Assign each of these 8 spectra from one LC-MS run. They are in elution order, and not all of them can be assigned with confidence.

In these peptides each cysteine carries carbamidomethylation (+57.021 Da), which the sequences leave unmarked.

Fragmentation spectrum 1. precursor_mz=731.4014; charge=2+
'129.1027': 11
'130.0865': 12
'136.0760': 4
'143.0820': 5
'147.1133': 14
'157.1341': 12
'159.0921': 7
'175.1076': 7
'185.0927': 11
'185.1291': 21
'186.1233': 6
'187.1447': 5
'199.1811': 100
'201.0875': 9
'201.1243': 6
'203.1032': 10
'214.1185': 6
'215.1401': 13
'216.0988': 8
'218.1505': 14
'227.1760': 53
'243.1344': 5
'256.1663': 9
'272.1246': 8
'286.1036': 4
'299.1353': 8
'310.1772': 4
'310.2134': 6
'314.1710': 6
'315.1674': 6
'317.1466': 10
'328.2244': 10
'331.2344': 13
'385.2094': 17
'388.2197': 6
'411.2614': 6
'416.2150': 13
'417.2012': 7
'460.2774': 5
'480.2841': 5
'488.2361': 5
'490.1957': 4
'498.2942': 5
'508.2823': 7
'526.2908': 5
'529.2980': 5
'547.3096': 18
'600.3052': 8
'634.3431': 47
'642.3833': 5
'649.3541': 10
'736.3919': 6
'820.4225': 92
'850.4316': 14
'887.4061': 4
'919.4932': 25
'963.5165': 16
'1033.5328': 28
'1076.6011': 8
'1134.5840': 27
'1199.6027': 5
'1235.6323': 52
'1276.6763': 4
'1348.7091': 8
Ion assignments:
a2: 199.1811
y7: 820.4225
b2: 227.1760
y11: 1235.6323
y6: 634.3431
y9: 1033.5328
y10: 1134.5840
y8: 919.4932
int(LA): 185.1291
y5: 547.3096
y2: 218.1505
y1: 147.1133
y3: 331.2344
int(TTNV): 416.2150
int(LT): 215.1401
y1-NH3: 130.0865
int(LA-CO): 157.1341
y1-H2O: 129.1027
int(TT-H2O): 185.0927
b3: 328.2244
int(TTN): 317.1466
int(TT): 203.1032
int(TTN-H2O): 299.1353
int(TN): 216.0988
y12: 1348.7091
immonium W: 159.0921
int(TT-CO): 175.1076
int(SSEL): 417.2012
b4-H2O: 411.2614
b3-H2O: 310.2134
int(TNV): 315.1674
int(ELA): 314.1710
y2-NH3: 201.1243
int(NV-CO): 186.1233
int(NV): 214.1185
int(EL): 243.1344
y4: 460.2774
y5-H2O: 529.2980
int(LT-CO): 187.1447
b6: 642.3833
b5-NH3: 526.2908
int(WSSE): 490.1957
Interpretation: ILTTNVWSSELAK (0.99)
Calculated mass: 1460.7875 Da

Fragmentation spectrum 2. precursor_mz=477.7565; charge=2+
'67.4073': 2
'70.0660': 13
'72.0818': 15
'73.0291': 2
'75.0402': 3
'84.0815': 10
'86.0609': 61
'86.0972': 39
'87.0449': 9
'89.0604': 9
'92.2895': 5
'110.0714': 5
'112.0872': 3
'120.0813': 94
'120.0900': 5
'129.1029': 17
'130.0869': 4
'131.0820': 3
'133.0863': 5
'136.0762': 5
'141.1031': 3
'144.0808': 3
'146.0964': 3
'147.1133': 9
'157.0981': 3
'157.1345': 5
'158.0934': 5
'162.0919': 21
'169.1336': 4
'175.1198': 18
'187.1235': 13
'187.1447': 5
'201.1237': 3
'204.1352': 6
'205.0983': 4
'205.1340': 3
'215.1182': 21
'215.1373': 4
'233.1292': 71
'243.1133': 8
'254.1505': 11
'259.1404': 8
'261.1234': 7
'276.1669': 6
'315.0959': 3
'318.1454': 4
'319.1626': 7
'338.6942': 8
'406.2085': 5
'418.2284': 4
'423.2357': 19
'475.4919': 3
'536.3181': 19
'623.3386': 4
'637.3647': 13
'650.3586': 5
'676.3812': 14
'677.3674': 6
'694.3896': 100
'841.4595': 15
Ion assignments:
y6: 694.3896
immonium F: 120.0813
a2: 233.1292
a1: 86.0609
immonium L/I: 86.0972
y3: 423.2357
y4: 536.3181
y1: 175.1198
y7: 841.4595
y6-H2O: 676.3812
y5: 637.3647
b2-H2O: 243.1133
y6-H2O++: 338.6942
y2-NH3: 259.1404
b2: 261.1234
y6-NH3: 677.3674
y2: 276.1669
int(TL-CO): 187.1447
y3-NH3: 406.2085
y1-NH3: 158.0934
int(FG): 205.0983
b3: 318.1454
int(TL): 215.1373
immonium R-NH3: 112.0872
Interpretation: [Acetyl]-AFGTLFTR (0.99)
Calculated mass: 953.4971 Da

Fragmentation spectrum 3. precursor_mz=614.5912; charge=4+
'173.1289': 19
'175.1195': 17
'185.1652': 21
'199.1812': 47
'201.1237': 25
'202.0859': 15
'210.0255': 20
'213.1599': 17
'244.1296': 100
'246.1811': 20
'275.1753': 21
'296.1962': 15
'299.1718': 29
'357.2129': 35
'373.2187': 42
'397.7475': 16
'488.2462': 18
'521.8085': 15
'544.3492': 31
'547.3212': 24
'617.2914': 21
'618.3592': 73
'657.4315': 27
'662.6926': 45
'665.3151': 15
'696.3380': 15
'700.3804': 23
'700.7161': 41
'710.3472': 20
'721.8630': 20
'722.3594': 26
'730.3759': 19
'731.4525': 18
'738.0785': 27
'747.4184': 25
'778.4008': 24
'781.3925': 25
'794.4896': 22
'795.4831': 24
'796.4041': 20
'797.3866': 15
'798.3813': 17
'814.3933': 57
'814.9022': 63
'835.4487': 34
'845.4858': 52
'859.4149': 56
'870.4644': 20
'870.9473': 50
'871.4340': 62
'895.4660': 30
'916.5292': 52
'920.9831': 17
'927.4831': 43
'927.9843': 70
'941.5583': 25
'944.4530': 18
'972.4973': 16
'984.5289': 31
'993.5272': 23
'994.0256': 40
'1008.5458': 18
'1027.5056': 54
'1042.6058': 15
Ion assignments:
b3: 244.1296
y17+++: 662.6926
y18+++ iso1: 700.7161
y17++ iso1: 994.0256
b4: 357.2129
y17-H2O++: 984.5289
y5: 544.3492
int(LAN): 299.1718
y19+++: 738.0785
y6: 657.4315
y8: 941.5583
y18+++: 700.3804
y17++: 993.5272
y7: 794.4896
y2: 246.1811
int(PRPETE): 710.3472
y7++: 397.7475
y9: 1042.6058
y9++: 521.8085
Interpretation: SGVLIPRPETEAYTFHLANLVK (0.90)
Calculated mass: 2454.3271 Da

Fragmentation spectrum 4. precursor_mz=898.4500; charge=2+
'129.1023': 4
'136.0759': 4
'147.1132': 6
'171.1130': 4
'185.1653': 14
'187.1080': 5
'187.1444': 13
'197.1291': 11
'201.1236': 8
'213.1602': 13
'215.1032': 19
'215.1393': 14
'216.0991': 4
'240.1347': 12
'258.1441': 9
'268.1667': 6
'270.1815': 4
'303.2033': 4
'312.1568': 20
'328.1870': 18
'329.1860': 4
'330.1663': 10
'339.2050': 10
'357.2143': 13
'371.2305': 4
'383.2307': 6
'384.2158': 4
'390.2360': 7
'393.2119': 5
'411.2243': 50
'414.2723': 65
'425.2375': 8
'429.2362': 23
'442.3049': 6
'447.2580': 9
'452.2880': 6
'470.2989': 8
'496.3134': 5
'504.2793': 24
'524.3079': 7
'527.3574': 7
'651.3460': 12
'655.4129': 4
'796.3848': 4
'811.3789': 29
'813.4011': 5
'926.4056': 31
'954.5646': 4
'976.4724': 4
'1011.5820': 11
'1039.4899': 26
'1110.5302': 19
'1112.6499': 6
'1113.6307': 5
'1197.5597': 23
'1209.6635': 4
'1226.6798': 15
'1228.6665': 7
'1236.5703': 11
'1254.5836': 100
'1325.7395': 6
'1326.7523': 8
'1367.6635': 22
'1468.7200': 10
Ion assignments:
y13: 1254.5836
b4-H2O: 411.2243
y9: 926.4056
y8: 811.3789
y10: 1039.4899
y6: 504.2793
y12: 1197.5597
b4: 429.2362
y14: 1367.6635
int(DLT-H2O): 312.1568
y11: 1110.5302
b2: 215.1032
b3: 328.1870
int(LT): 215.1393
int(LT-CO): 187.1444
int(IGS-H2O): 240.1347
y7: 651.3460
y13-H2O: 1236.5703
int(LT-H2O): 197.1291
y15: 1468.7200
int(DLT): 330.1663
y5: 447.2580
int(IGS): 258.1441
y4: 390.2360
b5-H2O: 524.3079
y1: 147.1132
a2: 187.1080
y3: 303.2033
y1-H2O: 129.1023
int(GSA): 216.0991
int(IG): 171.1130
Interpretation: VDLTIGSALDCFGGSGVK (0.99)
Calculated mass: 1794.8822 Da
Likely interfering peptide: VLGSLVNTGGEIQIPGIK [z=2] - b2 213.1602, b3 270.1815, b4 357.2143, y4 414.2723, b5 470.2989, y5 527.3574, y6 655.4129, y9 954.5646, y10 1011.5820, y12 1226.6798, y13 1325.7395

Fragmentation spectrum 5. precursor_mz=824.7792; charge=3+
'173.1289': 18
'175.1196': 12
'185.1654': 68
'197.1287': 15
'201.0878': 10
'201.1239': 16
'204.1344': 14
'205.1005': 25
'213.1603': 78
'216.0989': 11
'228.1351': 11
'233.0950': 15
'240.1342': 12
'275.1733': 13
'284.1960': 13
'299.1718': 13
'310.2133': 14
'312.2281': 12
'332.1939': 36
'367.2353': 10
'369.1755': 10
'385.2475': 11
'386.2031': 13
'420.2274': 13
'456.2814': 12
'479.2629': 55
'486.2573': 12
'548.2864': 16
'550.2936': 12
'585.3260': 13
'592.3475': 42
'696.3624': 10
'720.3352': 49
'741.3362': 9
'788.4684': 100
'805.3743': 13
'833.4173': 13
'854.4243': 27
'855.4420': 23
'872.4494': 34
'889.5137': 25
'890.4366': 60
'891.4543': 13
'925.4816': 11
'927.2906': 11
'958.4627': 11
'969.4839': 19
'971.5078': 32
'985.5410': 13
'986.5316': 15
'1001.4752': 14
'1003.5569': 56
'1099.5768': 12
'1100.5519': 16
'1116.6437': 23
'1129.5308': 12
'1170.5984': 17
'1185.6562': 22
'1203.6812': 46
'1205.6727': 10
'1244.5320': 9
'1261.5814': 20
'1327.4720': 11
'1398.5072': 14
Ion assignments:
y8: 788.4684
b2: 213.1603
a2: 185.1654
y10: 1003.5569
y5: 479.2629
y12: 1203.6812
y6: 592.3475
y4: 332.1939
b9: 872.4494
b10: 971.5078
b9-H2O: 854.4243
y9: 889.5137
y11: 1116.6437
y12-H2O: 1185.6562
int(SL-CO): 173.1289
b12: 1170.5984
int(SL): 201.1239
int(PV): 197.1287
y10-NH3: 986.5316
int(PVI): 310.2133
y2: 204.1344
b3: 284.1960
y10-H2O: 985.5410
int(TGVQ): 386.2031
b6: 585.3260
int(VQA): 299.1718
y3: 275.1733
b5: 456.2814
b11: 1099.5768
y5++: 240.1342
b4: 385.2475
int(NT): 216.0989
int(VQ): 228.1351
b7-H2O: 696.3624
b4-H2O: 367.2353
int(AE): 201.0878
Interpretation: VLATAEETGVQAVSLNTPVIFGAGK (0.99)
Calculated mass: 2471.3272 Da
Likely interfering peptide: VLVLDEADNMLDQQGLGDQCLK [z=3] - b3 312.2281, y3 420.2274, y4 548.2864, y6 720.3352, y7 833.4173, y8 890.4366, y11 1261.5814

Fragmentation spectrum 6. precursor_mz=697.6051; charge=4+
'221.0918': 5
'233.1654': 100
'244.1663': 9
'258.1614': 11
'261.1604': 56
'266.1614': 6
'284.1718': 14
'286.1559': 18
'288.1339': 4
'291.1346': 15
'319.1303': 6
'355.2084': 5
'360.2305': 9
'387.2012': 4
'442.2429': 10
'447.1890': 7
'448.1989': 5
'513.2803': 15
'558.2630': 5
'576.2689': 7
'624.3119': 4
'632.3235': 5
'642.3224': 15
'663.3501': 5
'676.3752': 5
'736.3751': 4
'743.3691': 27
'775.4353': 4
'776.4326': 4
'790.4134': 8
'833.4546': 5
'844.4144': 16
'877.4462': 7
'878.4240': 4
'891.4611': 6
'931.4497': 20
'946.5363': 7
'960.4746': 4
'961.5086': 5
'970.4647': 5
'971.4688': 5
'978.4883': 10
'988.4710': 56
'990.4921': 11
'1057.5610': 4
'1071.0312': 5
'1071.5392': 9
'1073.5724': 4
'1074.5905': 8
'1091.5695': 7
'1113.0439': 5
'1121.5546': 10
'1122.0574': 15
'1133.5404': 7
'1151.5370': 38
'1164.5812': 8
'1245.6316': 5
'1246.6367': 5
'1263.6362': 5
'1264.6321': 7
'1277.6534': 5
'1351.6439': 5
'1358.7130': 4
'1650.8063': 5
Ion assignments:
a2: 233.1654
y10: 988.4710
b2: 261.1604
y11: 1151.5370
y7: 743.3691
y9: 931.4497
int(VW): 286.1559
y8: 844.4144
y5: 513.2803
y6: 642.3224
y22++ iso1: 1122.0574
y2: 284.1718
y19-NH3++: 990.4921
int(VW-CO): 258.1614
y4: 442.2429
y22++: 1121.5546
b3: 360.2305
y21++ iso1: 1071.5392
b22-H2O++: 1164.5812
y12: 1264.6321
y11++: 576.2689
y11-H2O: 1133.5404
y2-H2O: 266.1614
b16-H2O++: 891.4611
y13: 1351.6439
y10-H2O iso1: 971.4688
y3: 355.2084
y10-H2O: 970.4647
y22-NH3++: 1113.0439
int(YG): 221.0918
y21++: 1071.0312
y16: 1650.8063
y6-H2O: 624.3119
int(WT): 288.1339
int(VWT): 387.2012
Interpretation: FIVWTSGAFKALDSIYGSTTEASAHK (0.99)
Calculated mass: 2786.3915 Da

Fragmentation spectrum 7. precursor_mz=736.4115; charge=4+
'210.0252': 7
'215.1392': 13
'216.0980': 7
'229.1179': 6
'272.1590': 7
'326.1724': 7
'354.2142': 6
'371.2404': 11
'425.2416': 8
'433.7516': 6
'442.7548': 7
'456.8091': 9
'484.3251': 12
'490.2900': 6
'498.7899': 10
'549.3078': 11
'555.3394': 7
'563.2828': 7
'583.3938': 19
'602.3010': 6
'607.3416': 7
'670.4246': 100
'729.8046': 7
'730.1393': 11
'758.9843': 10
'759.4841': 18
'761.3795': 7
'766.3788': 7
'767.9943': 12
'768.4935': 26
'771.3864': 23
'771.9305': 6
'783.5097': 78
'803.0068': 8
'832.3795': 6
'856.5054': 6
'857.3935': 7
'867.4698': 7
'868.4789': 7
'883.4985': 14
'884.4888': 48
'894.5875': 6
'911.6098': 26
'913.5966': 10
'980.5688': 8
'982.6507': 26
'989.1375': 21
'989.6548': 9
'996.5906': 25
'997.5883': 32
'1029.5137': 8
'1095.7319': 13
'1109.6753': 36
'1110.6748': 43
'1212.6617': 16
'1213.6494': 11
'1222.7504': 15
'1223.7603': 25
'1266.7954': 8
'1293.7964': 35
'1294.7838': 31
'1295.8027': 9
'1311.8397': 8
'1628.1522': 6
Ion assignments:
y6: 670.4246
b8: 884.4888
b7: 771.3864
b12: 1212.6617
int(PLDV): 425.2416
y9-H2O: 980.5688
y8-NH3: 868.4789
int(PLD): 326.1724
b8-NH3: 867.4698
int(SGA): 216.0980
y5-H2O: 555.3394
b9-H2O++: 490.2900
y15-H2O++: 771.9305
Interpretation: KAQITNDLISGAIGGTFGTVLNTPLDVVK (0.60)
Likely interfering peptide: EVATAIRAAIIIAKLSVIPVR [z=3] - b2 229.1179, y3 371.2404, y4 484.3251, y5 583.3938, y7 783.5097, b9 883.4985, y8 911.6098, b10 996.5906, y10 1095.7319, b11 1109.6753, b12 1222.7504, b13 1293.7964

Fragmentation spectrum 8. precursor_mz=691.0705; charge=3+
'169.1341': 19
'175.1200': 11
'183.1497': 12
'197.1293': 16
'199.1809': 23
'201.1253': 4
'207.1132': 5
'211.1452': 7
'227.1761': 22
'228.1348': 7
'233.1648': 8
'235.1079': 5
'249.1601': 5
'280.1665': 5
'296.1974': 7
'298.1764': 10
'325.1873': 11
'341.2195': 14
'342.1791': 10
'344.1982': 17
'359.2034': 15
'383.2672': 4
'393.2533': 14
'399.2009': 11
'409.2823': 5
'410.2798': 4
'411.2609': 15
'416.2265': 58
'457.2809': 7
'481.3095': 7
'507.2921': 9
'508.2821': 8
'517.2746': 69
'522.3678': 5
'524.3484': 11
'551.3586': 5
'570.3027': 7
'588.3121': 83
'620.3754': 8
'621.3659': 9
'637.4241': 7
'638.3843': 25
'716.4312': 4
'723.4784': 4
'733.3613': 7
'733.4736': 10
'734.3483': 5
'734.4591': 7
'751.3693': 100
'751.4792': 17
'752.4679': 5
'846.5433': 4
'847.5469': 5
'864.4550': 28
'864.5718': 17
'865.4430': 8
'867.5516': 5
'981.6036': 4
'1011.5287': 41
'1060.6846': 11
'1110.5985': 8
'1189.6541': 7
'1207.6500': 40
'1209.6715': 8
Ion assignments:
y7: 751.3693
y6: 588.3121
y5: 517.2746
y4: 416.2265
y9: 1011.5287
y11: 1207.6500
y8: 864.4550
b6: 638.3843
a2: 199.1809
b2: 227.1761
int(PV-CO): 169.1341
b8: 864.5718
int(PVF): 344.1982
b7: 751.4792
int(PV): 197.1293
int(PISL): 411.2609
y3: 359.2034
b3: 341.2195
int(PI-CO): 183.1497
int(PISLL): 524.3484
int(LNP): 325.1873
b10: 1060.6846
y4-NH3: 399.2009
y1: 175.1200
y3-NH3: 342.1791
int(PIS): 298.1764
b7-H2O: 733.4736
b6-NH3: 621.3659
b6-H2O: 620.3754
y10: 1110.5985
int(LPVF): 457.2809
int(PI): 211.1452
y11-H2O: 1189.6541
y7-H2O: 733.3613
y6-H2O: 570.3027
int(LN): 228.1348
b7-NH3: 734.4591
b5: 551.3586
int(YA-CO): 207.1132
int(PIS-H2O): 280.1665
y7-NH3: 734.3483
int(YA): 235.1079
b8-H2O: 846.5433
a7: 723.4784
int(IS): 201.1253
Interpretation: LLNPISLLPVFLYATGPSR (0.99)
Calculated mass: 2070.1877 Da

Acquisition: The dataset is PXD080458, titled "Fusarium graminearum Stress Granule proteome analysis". Sample from Fusarium graminearum. Stress granule-enriched fraction separated by SDS-PAGE; bands excised and trypsin digested; EASY-nLC-1000 with PepMap C18, 90 min gradient; Q Exactive, positive mode, data-dependent top-10 HCD. The sample: extract: stress granule-enriched fraction. The enzyme used for digestion was trypsin. Instrument of acquisition: Q Exactive.